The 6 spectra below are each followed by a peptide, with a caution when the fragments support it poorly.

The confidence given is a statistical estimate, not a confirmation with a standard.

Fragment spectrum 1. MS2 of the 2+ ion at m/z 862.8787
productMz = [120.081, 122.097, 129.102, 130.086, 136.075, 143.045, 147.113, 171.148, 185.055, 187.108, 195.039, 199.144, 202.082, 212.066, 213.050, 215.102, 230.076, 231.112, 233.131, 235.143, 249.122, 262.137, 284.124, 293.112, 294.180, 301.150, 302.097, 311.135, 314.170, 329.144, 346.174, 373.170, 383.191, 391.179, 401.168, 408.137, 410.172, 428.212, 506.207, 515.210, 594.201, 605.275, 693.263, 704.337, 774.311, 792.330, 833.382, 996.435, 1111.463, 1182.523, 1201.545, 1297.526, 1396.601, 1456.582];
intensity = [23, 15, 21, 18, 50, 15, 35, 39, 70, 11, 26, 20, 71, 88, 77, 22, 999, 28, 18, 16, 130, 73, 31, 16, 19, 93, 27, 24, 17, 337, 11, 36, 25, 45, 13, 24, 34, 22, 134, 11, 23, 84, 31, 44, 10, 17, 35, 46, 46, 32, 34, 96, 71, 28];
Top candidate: none found
Observed mass: 1723.743 Da

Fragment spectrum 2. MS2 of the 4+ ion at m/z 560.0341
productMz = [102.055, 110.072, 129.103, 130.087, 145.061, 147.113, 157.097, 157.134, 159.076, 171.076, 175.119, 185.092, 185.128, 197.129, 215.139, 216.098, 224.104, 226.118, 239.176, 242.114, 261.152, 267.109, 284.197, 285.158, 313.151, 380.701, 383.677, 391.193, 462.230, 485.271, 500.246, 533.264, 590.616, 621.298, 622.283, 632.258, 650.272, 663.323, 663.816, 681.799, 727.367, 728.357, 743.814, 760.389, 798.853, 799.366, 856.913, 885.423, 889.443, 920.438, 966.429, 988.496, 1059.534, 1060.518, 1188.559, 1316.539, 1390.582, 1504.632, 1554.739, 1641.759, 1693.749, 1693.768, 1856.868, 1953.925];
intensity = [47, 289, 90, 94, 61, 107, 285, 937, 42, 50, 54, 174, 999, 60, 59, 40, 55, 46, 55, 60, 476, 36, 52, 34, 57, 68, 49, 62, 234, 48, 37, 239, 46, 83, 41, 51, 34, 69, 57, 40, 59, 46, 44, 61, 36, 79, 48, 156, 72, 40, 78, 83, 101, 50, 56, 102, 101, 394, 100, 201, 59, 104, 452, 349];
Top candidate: AIVPSGASTGAHEAVELRDGD[Carbamidomethyl]K (prob. 0.35) / AIVPSGASTGAHEAVELRD[Carbamidomethyl]GDK (prob. 0.35)
Too few site-determining ions to place the modification firmly.
Observed mass: 2236.107 Da
Interpreted peaks under the best match: y1 = 147.11 | y6 = 760.39 | y6++ = 380.70 | y7 = 889.44 | y8 = 988.50 | y9 = 1059.53 | y11++ = 663.32 | y13++ = 727.37 | y14 = 1554.74 | y15 = 1641.76 | y16++ = 856.91 | y17++ = 885.42 | y17+++ = 590.62 | y18 = 1856.87 | y19 = 1953.93 | b2 = 185.13 | b3 = 284.20 | y1-H2O = 129.10 | y1-NH3 = 130.09 | y18-NH3++ = 920.44 | a2 = 157.13 | int SG = 145.06 | int PS-CO = 157.10 | int AS = 159.08 | int PS = 185.09 | int VP = 197.13 | int SGA = 216.10 | int PSG-H2O = 224.10 | int PSG = 242.11 | int HE = 267.11 | int PSGA = 313.15 | Imm-E = 102.06 | Imm-H = 110.07

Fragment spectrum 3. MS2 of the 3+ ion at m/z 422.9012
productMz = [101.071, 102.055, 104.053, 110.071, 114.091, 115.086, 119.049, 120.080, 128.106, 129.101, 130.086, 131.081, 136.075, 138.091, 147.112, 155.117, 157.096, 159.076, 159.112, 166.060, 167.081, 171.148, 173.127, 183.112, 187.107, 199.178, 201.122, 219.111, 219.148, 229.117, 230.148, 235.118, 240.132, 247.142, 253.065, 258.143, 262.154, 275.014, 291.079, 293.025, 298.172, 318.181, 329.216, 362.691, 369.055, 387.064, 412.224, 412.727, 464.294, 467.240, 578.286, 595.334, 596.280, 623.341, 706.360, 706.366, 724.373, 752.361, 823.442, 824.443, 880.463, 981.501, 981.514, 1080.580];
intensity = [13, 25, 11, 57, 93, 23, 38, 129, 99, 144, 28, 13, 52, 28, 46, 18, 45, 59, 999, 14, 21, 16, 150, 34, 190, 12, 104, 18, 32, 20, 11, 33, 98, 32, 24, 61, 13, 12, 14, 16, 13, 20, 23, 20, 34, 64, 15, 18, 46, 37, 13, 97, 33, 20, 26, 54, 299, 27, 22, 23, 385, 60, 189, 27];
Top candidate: SVVTGVEMFR[Methyl]K (prob. 0.90)
PTMs: methylation on R10
Formula: C56H95N15O16S
Monoisotopic mass: 1265.6802 Da
Bonds covered: 8 of 10
Observed mass: 1265.682 Da
Interpreted peaks: y1 = 147.11 | y3 = 464.29 | y4 = 595.33 | y4++ = 298.17 | y5 = 724.37 | y5++ = 362.69 | y6 = 823.44 | y6++ = 412.22 | y7 = 880.46 | y8 = 981.51 | y9 = 1080.58 | b2 = 187.11 | y1-H2O = 129.10 | y1-NH3 = 130.09 | y5-H2O = 706.37 | a2 = 159.11 | int TG-CO = 131.08 | int GV = 157.10 | int TG = 159.08 | int VT-CO = 173.13 | int VT-H2O = 183.11 | int VT = 201.12 | int VE = 229.12 | int VTG-H2O = 240.13 | int VTG = 258.14 | Imm-E = 102.06 | Imm-M = 104.05 | Imm-F = 120.08 | y6 M+1 = 824.44

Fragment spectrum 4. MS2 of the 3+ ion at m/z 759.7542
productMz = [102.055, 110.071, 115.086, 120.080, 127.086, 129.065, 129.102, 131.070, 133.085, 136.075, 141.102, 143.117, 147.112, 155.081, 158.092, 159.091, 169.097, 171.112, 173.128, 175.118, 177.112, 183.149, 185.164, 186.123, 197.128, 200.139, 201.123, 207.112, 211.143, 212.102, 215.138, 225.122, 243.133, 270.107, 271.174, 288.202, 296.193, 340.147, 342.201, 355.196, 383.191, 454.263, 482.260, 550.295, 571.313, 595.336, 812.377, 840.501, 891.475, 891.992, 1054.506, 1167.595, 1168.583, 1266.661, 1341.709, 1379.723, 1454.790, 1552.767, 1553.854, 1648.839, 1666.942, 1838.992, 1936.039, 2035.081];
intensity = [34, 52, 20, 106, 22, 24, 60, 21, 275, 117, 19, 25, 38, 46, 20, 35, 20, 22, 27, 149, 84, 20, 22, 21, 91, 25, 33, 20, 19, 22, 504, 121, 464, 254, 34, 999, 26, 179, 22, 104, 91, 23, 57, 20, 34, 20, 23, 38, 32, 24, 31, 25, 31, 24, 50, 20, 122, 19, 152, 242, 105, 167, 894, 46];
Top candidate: ELVPGDIVVLE[Methyl]SGDRIPADIR (prob. 0.50) / ELVPGD[Methyl]IVVLESGDRIPADIR (prob. 0.10) / ELVPGDIVVLESGD[Methyl]RIPADIR (prob. 0.05)
Too few site-determining ions to place the modification firmly.
Observed mass: 2276.241 Da
Interpreted peaks under the best match: y1 = 175.12 | y2 = 288.20 | y5 = 571.31 | y7 = 840.50 | y10++ = 550.30 | y13 = 1454.79 | y14 = 1553.85 | y15 = 1666.94 | y17 = 1838.99 | y18 = 1936.04 | b2 = 243.13 | b3 = 342.20 | y1-NH3 = 158.09 | y2-NH3 = 271.17 | b2-H2O = 225.12 | a1 = 102.06 | a2 = 215.14 | int PG-CO = 127.09 | int PA-CO = 141.10 | int PG = 155.08 | int PA = 169.10 | int IP-CO = 183.15 | int VP = 197.13 | int IP = 211.14 | int PGD = 270.11 | int PGDI = 383.19 | int PGDIV = 482.26

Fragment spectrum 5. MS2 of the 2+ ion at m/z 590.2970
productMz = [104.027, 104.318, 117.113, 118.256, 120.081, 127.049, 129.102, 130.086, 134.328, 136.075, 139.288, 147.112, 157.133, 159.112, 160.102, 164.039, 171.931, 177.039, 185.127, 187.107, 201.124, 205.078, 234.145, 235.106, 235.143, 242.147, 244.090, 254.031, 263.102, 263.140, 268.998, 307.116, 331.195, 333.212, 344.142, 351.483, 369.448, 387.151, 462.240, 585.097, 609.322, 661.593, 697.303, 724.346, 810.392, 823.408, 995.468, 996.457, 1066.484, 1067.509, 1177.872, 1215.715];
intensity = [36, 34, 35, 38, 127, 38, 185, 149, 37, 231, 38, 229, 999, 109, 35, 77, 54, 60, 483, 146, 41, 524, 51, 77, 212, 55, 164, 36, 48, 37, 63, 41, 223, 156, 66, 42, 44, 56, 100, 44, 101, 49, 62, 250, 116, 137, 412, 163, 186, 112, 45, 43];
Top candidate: no reliable match
Observed mass: 1178.579 Da

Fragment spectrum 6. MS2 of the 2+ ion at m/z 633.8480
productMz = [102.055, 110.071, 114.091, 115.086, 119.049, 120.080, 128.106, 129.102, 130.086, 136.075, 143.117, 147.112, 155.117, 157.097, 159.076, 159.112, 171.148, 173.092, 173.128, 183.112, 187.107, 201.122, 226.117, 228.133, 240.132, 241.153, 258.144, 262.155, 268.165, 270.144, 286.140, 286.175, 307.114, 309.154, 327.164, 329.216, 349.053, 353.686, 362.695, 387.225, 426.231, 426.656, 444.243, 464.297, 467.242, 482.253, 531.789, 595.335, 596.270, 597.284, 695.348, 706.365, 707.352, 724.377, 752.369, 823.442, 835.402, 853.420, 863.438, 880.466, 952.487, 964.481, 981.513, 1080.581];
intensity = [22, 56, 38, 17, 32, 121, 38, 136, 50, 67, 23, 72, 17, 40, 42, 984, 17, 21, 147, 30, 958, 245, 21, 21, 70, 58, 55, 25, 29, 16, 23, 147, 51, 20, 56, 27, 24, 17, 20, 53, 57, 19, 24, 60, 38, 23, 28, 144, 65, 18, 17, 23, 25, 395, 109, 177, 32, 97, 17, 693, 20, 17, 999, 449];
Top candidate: SVVTGVEMFR[Methyl]K (prob. 0.90)
PTMs: methylation on R10
Formula: C56H95N15O16S
Monoisotopic mass: 1265.6802 Da
Bonds covered: 8 of 10
Observed mass: 1265.681 Da
Interpreted peaks: y1 = 147.11 | y3 = 464.30 | y4 = 595.34 | y5 = 724.38 | y5++ = 362.70 | y6 = 823.44 | y7 = 880.47 | y8 = 981.51 | y9 = 1080.58 | b2 = 187.11 | b3 = 286.18 | b4 = 387.23 | b5 = 444.24 | y1-H2O = 129.10 | y1-NH3 = 130.09 | y5-H2O = 706.37 | y5-NH3 = 707.35 | y5-H2O++ = 353.69 | y7-NH3 = 863.44 | y8-NH3 = 964.48 | y8-H2O++ = 482.25 | y9-H2O++ = 531.79 | b3-H2O = 268.17 | b5-H2O = 426.23 | a2 = 159.11 | int GV = 157.10 | int TG = 159.08 | int VT-CO = 173.13 | int VT-H2O = 183.11 | int VT = 201.12 | int VTG-H2O = 240.13 | int VTG = 258.14 | int GVE = 286.14 | Imm-E = 102.06 | Imm-F = 120.08

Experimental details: The proteins had been digested by trypsin. The measurements were made on Q Exactive. Charge deconvolution was applied to those fragments whose charge was readable.